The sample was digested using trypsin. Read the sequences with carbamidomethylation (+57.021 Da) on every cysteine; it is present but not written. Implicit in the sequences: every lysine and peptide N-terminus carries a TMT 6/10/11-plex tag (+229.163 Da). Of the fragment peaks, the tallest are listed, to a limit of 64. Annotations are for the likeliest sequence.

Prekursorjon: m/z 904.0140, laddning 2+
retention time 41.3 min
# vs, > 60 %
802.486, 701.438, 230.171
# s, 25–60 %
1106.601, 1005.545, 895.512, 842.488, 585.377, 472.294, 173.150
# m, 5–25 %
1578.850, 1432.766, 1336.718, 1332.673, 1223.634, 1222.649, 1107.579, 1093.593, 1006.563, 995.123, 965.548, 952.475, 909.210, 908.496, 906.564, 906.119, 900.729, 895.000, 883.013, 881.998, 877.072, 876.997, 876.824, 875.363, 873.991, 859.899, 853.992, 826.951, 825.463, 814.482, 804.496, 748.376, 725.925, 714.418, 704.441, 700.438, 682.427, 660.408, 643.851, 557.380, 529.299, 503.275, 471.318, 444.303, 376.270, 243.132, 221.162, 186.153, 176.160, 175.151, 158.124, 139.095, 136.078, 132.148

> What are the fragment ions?
  376.270 y1
  701.438 y4
  802.486 y5
  965.548 y6
  1093.593 y7
  1222.649 y8
  472.294 b2
  585.377 b3
  714.418 b4
  842.488 b5
  1005.545 b6
  1106.601 b7
  1332.673 b9
  825.463 b5-NH3
  444.303 a2
  557.380 a3
  814.482 a5
  895.000 precursor-H2O²⁺
  895.512 precursor-NH3²⁺
  243.132 int. IE
  136.078 immonium Y
  230.171 intact tag

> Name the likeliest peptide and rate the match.
ELIEQYTPEVK
Chance of being right: 99%

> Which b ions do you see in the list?
b2, b3, b4, b5, b6, b7 and b9.

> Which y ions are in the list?
y1, y4, y5, y6, y7 and y8.

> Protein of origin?
ATP synthase subunit alpha, chloroplastic (atpA, A0A0S2IDE6, Haematococcus lacustris), residues 15 to 25; the same sequence is also encoded elsewhere (other genes: 1).

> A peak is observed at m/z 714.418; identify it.
Peak at m/z 714.418, assigned b4: the first 4 residues (ELIE), charge 1+.